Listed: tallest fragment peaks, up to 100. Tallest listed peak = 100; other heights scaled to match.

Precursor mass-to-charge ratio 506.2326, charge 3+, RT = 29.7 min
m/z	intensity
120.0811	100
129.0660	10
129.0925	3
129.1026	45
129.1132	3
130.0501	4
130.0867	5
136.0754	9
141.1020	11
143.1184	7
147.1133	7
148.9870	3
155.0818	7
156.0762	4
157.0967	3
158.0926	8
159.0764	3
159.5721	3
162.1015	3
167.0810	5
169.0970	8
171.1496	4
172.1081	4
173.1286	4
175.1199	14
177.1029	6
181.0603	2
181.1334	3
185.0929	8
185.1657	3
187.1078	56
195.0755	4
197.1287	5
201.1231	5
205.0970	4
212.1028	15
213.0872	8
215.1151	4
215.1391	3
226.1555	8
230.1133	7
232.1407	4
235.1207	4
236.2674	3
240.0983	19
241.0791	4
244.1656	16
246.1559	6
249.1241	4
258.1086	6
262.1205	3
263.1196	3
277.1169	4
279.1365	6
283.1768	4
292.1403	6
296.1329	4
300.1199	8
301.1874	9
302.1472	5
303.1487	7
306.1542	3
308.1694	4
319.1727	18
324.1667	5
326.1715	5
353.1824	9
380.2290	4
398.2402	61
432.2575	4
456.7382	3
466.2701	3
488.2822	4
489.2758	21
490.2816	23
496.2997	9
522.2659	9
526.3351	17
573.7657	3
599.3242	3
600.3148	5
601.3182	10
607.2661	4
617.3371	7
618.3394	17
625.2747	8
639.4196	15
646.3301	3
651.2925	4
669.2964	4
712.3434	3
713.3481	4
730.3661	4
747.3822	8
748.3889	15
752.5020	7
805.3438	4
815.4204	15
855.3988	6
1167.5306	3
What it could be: {"APSDPGHGFEPTHPA": "weak, 45%"}
Precursor neutral mass: 1515.676 Da
Fragment annotation: imm(F) (120.0811), y(2) (187.1078), a(2) (141.1020), y(5) (522.2659), internal-PSD (300.1199), internal-PGHGFE (625.2747), b(2) (169.0970), internal-PGH (292.1403), y(8) (855.3988), y(3) (324.1667), y(11)(2+) (573.7657), y(3)-H2O (306.1542)

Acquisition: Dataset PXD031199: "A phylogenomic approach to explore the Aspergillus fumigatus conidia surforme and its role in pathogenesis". The peptides result from digestion with trypsin. The instrument in this experiment was Q Exactive HF.